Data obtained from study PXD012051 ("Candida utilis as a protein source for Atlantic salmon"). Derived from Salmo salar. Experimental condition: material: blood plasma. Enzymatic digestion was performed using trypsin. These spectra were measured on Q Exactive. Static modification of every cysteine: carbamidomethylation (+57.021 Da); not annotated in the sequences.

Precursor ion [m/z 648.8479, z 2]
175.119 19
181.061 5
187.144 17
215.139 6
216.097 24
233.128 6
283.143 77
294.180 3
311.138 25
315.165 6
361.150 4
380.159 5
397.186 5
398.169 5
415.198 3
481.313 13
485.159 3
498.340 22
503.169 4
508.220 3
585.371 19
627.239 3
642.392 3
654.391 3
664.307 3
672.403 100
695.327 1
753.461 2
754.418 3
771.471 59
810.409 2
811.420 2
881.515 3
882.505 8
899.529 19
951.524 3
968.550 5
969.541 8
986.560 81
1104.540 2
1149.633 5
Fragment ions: 175.119: y1, 216.097: SQ internal, 283.143: a2, 311.138: b2, 315.165: SQV internal, 380.159: b3-H2O, 398.169: b3, 481.313: y4-NH3, 498.340: y4, 508.220: b4-H2O, 585.371: y5, 654.391: y6-H2O, 672.403: y6, 753.461: y7-H2O, 771.471: y7, 881.515: y8-H2O, 882.505: y8-NH3, 899.529: y8, 968.550: y9-H2O, 969.541: y9-NH3, 986.560: y9, 1149.633: y10
Ranked matches: {"FYSQVSSPLLR": 0.90}
Mods: none | Elemental formula: C60H93N15O17 | Share of listed intensity explained: 87% | Bond coverage: 8 of 10